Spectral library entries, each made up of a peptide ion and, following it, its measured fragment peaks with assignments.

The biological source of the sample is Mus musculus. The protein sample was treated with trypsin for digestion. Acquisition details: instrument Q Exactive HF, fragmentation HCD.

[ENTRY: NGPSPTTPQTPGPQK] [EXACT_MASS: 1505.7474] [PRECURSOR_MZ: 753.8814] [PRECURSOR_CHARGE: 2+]
Product m/z, relative abundance, annotation
107.431, 43, 
129.103, 127, y1-H2O
130.086, 52, y1-NH3
147.113, 90, y1
157.098, 69, 
171.113, 41, 
172.071, 89, b2
185.093, 132, 
200.139, 472, 
204.134, 227, 
216.270, 105, 
216.295, 1000, 
223.046, 46, 
224.103, 70, int. GPS-H2O
228.134, 335, 
242.115, 101, int. GPS
252.097, 94, b3-NH3
269.125, 117, b3
270.800, 44, 
282.144, 102, int. PSP
301.313, 289, 
311.135, 192, 
315.166, 58, 
318.112, 64, 
327.203, 108, 
332.192, 81, 
338.147, 99, b4-H2O
339.132, 64, b4-NH3
356.156, 89, b4
372.221, 66, y3
428.250, 53, 
429.245, 55, y4
468.252, 59, y9-H2O++
480.944, 52, 
526.301, 398, y5
531.785, 88, 
576.309, 325, y11++
590.301, 60, 
613.332, 79, 
620.256, 72, 
627.333, 129, 
639.841, 62, 
668.344, 92, y13++
710.382, 199, 
731.399, 82, 
735.873, 63, 
736.368, 82, 
744.399, 188, 
744.894, 238, 
782.459, 51, 
852.455, 627, y8
875.429, 75, 
953.502, 157, y9
1054.555, 105, y10
1062.566, 79, 
1078.568, 115, 
1151.605, 585, y11
1179.609, 64, 
1180.611, 76, 
1238.637, 125, y12
1278.685, 96, 
1279.669, 80, 
1302.679, 82, 
Probability correct: 99%